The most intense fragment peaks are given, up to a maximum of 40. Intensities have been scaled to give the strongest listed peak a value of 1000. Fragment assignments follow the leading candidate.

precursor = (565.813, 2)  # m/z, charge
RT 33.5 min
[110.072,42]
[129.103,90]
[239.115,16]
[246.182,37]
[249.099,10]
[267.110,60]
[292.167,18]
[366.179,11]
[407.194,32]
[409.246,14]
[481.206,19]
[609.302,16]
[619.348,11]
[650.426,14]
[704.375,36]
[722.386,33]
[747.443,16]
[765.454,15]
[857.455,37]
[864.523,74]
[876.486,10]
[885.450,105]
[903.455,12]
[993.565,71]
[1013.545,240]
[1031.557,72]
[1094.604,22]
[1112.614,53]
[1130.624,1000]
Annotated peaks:
m/z 246.18: y2
m/z 409.25: y3
m/z 650.43: y5
m/z 765.45: y6
m/z 864.52: y7
m/z 993.57: y8
m/z 267.11: b2
m/z 366.18: b3
m/z 481.21: b4
m/z 609.30: b5
m/z 722.39: b6
m/z 885.45: b7
m/z 1013.55: b8
m/z 747.44: y6-H2O
m/z 249.10: b2-H2O
m/z 704.38: b6-H2O
m/z 239.12: a2
m/z 857.46: a7
m/z 1130.62: parent
m/z 110.07: imm H
Assignment: HEVDKLYKV (high, 99%)
Cleavages seen: 8 of 8; Source protein: Vacuolar protein sorting-associated protein 33B (VPS33B, Q9H267); Protein positions: 61-69; Precursor neutral mass: 1129.611 Da; Order taken from the database: none

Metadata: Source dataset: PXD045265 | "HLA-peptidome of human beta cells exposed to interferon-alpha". The analysed material came from Homo sapiens. Immunopeptidomics of the human ECN90 beta-cell line, resting or exposed to interferon-alpha, to see how the cytokine changes the HLA class I peptide repertoire. Only interferon-alpha-treated runs are present in this subset, with biological replicates split into odd and even HPLC fractions. The sample: strain: ECN90 beta-cell line; material: pancreatic beta cells; treatment: interferon-alpha; fraction: odd HPLC fractions pool. Digestion protocol: none (no protease). Run on Q Exactive HF.